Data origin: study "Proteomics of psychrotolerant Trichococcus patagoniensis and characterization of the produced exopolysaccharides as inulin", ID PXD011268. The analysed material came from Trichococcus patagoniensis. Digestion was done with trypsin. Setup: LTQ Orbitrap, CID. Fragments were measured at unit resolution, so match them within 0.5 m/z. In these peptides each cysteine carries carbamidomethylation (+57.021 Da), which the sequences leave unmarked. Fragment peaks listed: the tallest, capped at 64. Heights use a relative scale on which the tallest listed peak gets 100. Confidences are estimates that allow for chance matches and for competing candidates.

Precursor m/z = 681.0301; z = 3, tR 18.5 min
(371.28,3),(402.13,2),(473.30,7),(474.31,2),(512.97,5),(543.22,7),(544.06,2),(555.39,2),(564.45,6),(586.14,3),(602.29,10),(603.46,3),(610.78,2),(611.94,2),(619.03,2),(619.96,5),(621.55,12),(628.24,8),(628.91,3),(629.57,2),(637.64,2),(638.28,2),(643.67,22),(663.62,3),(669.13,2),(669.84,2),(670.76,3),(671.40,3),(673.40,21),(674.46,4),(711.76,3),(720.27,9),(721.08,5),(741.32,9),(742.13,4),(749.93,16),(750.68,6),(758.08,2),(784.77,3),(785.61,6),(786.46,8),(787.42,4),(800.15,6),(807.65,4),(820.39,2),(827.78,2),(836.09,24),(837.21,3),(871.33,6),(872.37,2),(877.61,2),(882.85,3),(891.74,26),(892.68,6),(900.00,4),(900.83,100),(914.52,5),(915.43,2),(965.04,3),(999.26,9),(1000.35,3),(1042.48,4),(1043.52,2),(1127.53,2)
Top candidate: IKEGDQEAKQQLAEANLR
Conf.: secure, 99%
Alternatives: n/a
PTMs: none
Chemical formula: C85H145N27O31
Backbone bonds with an ion: 14 of 17
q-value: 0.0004
Protein: RNA polymerase sigma factor SigA (sigA, A0A2T5ILM1)
Order not shown by the fragments: G4-D5, A15-N16, L17-R18
Peaks accounted for:
473.30: y4+
602.29: y5+
673.40: y6+
786.46: y7+
914.52: y8+
1042.48: y9+
621.55: y11++
749.93: y13++
836.09: y15++
900.83: y16++
643.67: y17+++
371.28: b3+
543.22: b5+
671.40: b6+
871.33: b8+
1127.53: b10+
564.45: b10++
628.24: b11++
720.27: b13++
877.61: b16++
741.32: y13-NH3++ or y13-H2O++
891.74: y16-H2O++ or y16-NH3++
474.31: y4+ isotope
544.06: b5+ isotope
603.46: y5+ isotope
674.46: y6+ isotope
787.42: y7+ isotope
872.37: b8+ isotope
915.43: y8+ isotope
1043.52: y9+ isotope